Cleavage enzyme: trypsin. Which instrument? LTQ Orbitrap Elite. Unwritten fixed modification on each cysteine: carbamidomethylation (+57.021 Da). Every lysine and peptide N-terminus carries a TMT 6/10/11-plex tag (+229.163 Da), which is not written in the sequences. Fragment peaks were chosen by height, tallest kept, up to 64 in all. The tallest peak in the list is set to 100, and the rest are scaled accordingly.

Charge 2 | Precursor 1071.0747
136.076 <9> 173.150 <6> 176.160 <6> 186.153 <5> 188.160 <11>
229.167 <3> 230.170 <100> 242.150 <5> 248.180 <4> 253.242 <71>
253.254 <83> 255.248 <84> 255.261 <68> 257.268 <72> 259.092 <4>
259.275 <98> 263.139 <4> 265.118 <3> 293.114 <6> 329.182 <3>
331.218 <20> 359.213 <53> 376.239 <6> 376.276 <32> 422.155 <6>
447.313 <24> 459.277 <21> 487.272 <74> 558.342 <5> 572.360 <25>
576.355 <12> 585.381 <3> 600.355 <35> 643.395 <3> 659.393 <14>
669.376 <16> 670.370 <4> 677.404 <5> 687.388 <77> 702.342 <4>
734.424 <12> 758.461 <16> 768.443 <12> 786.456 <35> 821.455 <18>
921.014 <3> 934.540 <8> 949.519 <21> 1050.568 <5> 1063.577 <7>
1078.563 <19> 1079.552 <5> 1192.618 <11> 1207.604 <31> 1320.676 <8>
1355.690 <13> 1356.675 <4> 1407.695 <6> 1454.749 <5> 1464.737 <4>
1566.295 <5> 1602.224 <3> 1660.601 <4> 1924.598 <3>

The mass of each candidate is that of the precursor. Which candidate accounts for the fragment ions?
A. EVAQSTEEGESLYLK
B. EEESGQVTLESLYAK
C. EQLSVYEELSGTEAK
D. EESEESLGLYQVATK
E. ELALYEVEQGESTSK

EQLSVYEELSGTEAK (C). Match counts for b and y ions: 2 for A, 3 for B, 20 for C, 2 for D and 2 for E.

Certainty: secure, 99%
Explained peaks: y1 (376.28), y2 (447.31), y3 (576.36), y4 (677.40), y5 (734.42), y6 (821.46), y7 (934.54), y8 (1063.58), y9 (1192.62), y10 (1355.69), y11 (1454.75), b1 (359.21), b2 (487.27), b3 (600.36), b4 (687.39), b5 (786.46), b6 (949.52), b7 (1078.56), b8 (1207.60), b11 (1464.74), y3-H2O (558.34), y4-H2O (659.39), b4-H2O (669.38), b5-H2O (768.44), a1 (331.22), a2 (459.28), a3 (572.36), a5 (758.46), a7 (1050.57), int. QL (242.15), int. EE (259.09), int. VY (263.14), int. YE-CO (265.12), int. YE (293.11), int. QLS (329.18), int. YEE (422.16), imm Y (136.08), whole tag (230.17)